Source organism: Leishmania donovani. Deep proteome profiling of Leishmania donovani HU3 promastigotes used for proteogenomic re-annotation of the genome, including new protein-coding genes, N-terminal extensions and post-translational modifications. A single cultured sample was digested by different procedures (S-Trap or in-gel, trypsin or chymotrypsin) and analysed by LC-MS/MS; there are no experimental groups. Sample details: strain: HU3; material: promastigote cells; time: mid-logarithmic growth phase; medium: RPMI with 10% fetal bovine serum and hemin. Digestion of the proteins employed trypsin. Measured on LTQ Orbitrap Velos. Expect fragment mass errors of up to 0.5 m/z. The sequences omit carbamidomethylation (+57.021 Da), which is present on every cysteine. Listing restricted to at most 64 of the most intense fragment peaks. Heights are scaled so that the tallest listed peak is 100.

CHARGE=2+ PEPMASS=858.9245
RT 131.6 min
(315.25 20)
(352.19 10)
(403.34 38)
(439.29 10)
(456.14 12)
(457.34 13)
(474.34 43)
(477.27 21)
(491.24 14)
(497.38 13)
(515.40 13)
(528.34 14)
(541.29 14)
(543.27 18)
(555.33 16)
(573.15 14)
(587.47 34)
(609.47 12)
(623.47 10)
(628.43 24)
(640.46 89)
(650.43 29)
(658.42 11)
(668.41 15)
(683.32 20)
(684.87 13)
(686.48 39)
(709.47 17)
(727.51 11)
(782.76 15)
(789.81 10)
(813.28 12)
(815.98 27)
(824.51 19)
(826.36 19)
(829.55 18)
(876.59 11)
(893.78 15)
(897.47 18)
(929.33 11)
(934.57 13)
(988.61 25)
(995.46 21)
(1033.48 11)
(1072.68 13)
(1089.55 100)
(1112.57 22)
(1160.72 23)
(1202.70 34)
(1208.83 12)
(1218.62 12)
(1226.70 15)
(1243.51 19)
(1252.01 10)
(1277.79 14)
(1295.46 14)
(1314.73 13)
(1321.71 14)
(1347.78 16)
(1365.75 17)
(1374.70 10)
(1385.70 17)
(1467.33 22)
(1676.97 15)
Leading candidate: SYTYLCNEVLAAQGK
Confidence in the match: 99%
Mods: only the fixed ones
Chemical formula: C75H117N19O25S
Monoisotopic mass: 1715.8189 Da
Share of listed intensity explained: 40%
Cleavages seen: 8 of 14
Interpreted peaks: 1089.55 y10, 474.34 y5, 686.48 y7, 403.34 y4, 1202.70 y11, 587.47 y6, 628.43 b5, 1112.57 b9-H2O, 683.32 y12++, 315.25 y3-NH3, 1243.51 b10, 1365.75 y12, 1385.70 b12, 1347.78 y12-H2O, 1226.70 b10-NH3, 1314.73 b11, 515.40 b4, 457.34 y5-NH3, 352.19 b3